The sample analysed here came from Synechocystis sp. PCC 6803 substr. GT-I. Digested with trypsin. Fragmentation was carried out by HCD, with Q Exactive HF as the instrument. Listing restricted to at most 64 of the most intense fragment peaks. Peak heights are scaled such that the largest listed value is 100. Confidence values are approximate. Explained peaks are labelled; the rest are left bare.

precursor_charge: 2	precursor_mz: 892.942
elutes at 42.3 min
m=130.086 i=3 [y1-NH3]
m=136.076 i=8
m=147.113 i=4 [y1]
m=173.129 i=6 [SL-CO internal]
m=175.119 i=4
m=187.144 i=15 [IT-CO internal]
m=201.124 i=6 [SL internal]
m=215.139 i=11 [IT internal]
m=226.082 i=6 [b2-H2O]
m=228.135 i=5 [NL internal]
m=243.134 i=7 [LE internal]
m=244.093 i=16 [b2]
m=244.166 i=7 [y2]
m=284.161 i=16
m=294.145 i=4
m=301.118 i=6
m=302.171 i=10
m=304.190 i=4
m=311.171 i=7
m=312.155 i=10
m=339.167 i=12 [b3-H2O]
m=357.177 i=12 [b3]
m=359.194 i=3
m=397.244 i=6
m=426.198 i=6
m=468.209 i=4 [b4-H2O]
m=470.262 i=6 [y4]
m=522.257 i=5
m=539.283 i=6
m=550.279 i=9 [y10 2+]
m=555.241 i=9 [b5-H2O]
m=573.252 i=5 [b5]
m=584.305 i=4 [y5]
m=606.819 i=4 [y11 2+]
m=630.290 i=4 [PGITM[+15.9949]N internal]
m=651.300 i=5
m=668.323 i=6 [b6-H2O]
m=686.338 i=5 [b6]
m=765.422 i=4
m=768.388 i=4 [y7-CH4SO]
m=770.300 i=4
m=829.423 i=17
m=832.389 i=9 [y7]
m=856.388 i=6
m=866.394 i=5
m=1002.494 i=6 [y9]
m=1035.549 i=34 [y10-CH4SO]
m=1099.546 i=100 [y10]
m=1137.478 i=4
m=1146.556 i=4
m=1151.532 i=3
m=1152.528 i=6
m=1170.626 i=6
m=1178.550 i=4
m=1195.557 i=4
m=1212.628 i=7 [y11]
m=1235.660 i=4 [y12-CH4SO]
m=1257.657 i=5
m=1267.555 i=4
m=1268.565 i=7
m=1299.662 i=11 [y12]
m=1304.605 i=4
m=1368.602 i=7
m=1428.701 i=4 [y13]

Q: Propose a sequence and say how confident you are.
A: ENLESLPGITM[+15.9949]NPEPK, 99%

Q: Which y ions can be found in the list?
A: y1, y2, y4, y5, y7, y9, y10, y11, y12 and y13.